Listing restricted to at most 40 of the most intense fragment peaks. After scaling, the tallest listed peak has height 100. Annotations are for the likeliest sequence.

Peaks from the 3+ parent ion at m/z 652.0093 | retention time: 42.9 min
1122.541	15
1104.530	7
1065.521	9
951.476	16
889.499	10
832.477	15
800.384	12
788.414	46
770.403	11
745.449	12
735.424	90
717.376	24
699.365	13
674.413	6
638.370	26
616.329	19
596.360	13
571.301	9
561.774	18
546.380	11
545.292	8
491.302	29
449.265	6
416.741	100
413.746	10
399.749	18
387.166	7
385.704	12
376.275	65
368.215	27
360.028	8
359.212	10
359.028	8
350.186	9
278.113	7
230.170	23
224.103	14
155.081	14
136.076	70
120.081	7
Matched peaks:
y5(2+) 416.741
y4 735.424
imm Y 136.076
y1 376.275
b5 788.414
y2 491.302
y4(2+) 368.215
y3 638.370
b4 717.376
whole tag 230.170
b3 616.329
b6 951.476
b8 1122.541
y5 832.477
int(GP) 155.081
b4-18 699.365
b5-18 770.403
b1 359.212
y6 889.499
b7 1065.521
b2 545.292
int(YN) 278.113
b8-18 1104.530
imm F 120.081
Peptide: (tmt)-EWATAYNGPPFDK(tmt) (0.99)
Theoretical neutral mass: 1953.0038 Da; Bonds covered: 12 of 12; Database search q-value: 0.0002; Observed mass: 1953.006 Da; Residues whose order the peaks leave open: none

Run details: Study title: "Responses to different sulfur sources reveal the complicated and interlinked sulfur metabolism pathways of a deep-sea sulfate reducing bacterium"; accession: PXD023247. The sample was taken from Oceanidesulfovibrio marinus. Proteins were digested with trypsin. Recorded with HCD fragmentation (instrument: Q Exactive Plus).